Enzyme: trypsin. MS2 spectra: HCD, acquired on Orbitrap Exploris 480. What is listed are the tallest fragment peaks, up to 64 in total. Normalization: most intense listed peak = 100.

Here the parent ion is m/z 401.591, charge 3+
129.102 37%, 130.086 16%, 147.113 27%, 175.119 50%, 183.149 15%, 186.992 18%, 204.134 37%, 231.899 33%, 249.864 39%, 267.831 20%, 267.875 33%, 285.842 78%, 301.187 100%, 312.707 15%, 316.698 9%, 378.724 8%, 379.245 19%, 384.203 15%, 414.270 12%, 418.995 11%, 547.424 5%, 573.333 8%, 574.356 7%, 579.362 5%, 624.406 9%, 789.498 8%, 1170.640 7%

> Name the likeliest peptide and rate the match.
  KIHVTPLIPGK - high, 99%

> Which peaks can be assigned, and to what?
301.187 y3
204.134 y2
129.102 y1-H2O
147.113 y1
379.245 b3
130.086 y1-NH3
312.707 y6++
414.270 y4
624.406 y6
789.498 b7
579.362 b5

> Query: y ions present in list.
y1, y2, y3, y4 and y6.